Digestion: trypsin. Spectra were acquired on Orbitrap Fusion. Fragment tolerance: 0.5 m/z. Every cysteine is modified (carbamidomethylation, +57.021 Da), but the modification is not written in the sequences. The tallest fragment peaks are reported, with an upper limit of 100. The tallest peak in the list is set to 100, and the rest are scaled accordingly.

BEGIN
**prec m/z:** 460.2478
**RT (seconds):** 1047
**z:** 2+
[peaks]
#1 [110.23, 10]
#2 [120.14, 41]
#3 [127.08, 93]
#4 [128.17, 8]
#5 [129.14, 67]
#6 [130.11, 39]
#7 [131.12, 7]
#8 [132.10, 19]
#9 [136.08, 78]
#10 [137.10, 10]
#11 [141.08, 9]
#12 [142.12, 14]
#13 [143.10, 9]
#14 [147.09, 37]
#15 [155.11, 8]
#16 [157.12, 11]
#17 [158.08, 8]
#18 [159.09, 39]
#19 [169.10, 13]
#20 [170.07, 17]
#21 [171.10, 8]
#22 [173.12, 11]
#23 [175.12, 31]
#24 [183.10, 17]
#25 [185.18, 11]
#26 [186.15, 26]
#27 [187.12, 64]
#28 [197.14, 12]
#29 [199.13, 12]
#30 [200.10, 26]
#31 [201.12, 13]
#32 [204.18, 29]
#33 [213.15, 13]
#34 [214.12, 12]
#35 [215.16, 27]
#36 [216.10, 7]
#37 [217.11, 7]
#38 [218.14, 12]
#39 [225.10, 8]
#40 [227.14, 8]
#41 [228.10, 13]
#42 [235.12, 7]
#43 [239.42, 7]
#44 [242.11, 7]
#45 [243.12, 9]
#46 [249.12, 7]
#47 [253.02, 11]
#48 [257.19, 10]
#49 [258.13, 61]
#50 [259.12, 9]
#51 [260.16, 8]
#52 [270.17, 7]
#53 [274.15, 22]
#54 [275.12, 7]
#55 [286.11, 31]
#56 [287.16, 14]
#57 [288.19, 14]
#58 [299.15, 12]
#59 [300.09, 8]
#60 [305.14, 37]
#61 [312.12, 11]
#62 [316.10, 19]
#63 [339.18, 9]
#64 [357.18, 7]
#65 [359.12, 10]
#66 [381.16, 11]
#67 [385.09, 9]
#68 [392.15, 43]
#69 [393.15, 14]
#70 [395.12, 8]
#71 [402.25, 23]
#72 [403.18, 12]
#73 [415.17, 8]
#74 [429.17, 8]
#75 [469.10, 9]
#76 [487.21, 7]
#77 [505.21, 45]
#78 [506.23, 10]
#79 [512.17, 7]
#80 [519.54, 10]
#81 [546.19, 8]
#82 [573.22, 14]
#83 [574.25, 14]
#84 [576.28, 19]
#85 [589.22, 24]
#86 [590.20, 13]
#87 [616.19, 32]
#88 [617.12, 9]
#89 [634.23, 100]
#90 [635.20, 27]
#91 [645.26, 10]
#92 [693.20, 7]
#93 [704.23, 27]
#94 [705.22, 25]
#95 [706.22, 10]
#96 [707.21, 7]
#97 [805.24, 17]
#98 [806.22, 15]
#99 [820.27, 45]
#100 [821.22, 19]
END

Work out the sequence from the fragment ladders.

In neutral form, the 2+ precursor at m/z 460.2478 has a mass of 918.481 Da.

y ions: C-terminus first, starting mass water plus a proton (19.018):
y1 147.09: +128.07 = K/Q
y2 204.18: +57.09 = G
y3 305.14: +100.96 = T
y4 392.15: +87.01 = S
y5 505.21: +113.06 = L/I
y6 634.23: +129.02 = E
y7 820.27: +186.04 = W
Remaining mass between the last y ion and MH+: 99.22 = V

b series, read from the N-terminus, starting from a proton (1.007):
b2 286.11: +285.10 = a gap (could be E + R, or V + W, in either order)
b3 415.17: +129.06 = E

The spectrum matches VWELSTGK, whose calculated mass is 918.481 Da. The ladders do not distinguish L from I or K from Q.

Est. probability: 99%
Fragment assignments: {"y1": 147.09, "y2": 204.18, "y3": 305.14, "y4": 392.15, "y5": 505.21, "y6": 634.23, "y7": 820.27, "b2": 286.11, "b3": 415.17, "y1-H2O": 129.14, "y5-H2O": 487.21, "a2": 258.13, "imm(W)": 159.09, "y4 M+1": 393.15, "y5 M+1": 506.23, "y6 M+1": 635.20, "y7 M+1": 821.22}